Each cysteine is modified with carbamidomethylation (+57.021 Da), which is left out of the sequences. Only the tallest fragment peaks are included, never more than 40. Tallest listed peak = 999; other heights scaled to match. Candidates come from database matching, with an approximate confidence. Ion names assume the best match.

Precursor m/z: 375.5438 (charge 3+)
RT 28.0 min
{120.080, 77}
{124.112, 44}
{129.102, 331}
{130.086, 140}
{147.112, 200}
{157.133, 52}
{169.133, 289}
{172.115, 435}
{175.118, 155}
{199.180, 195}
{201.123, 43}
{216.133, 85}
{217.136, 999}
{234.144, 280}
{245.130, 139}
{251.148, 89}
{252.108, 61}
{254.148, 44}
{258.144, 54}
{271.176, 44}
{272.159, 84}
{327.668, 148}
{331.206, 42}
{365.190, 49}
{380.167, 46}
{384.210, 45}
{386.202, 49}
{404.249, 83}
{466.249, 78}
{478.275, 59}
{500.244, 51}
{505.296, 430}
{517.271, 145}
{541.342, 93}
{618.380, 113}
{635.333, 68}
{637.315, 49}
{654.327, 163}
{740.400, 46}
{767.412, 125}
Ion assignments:
ion	m/z
y1	147.112
y4	517.271
y5	654.327
y5^2	327.668
y6	767.412
y6^2	384.210
y1-18	129.102
y1-17	130.086
y2-17	258.144
y3-17	386.202
y4-17	500.244
a2	199.180
int LHN	365.190
int HNQ	380.167
Suggested sequence: LLMLHNQQK (confident)
Modifications: none; Monoisotopic mass: 1123.6172 Da; Precursor mass error: -6.8 ppm; Explained intensity: 30%; Backbone bonds with an ion: 4 of 8; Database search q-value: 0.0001

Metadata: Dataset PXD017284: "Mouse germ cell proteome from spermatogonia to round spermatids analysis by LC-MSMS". Origin (species): Mus musculus. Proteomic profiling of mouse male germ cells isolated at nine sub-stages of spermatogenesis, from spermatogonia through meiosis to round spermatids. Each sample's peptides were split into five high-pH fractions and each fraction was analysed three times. Proteins were digested with trypsin. Fragmentation by HCD; spectra measured on Q Exactive HF.